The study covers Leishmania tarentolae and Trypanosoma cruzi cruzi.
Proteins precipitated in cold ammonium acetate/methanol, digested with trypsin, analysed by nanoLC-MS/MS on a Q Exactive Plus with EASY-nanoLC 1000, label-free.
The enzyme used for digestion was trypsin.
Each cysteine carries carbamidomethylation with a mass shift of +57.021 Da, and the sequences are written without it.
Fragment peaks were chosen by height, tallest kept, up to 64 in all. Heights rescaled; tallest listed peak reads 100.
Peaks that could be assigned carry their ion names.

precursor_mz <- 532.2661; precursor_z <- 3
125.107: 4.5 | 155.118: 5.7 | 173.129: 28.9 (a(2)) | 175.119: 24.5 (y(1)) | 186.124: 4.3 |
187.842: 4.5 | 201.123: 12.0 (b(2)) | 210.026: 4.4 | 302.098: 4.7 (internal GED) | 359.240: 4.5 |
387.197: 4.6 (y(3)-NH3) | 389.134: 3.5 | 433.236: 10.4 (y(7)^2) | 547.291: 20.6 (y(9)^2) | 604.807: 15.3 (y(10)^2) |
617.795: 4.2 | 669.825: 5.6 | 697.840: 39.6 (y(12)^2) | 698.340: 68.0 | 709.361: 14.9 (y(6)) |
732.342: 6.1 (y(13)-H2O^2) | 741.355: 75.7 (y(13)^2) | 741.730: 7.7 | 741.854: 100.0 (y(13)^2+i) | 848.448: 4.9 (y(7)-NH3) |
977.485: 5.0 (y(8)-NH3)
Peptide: LSGEDVERGTFTQR
Confidence: high, 99%
Calculated monoisotopic mass: 1593.7747 Da | Matched intensity: 76% | Bond coverage: 7 of 13 | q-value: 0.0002 | Order taken from the database: G3-E4, V6-E7, G9-Q13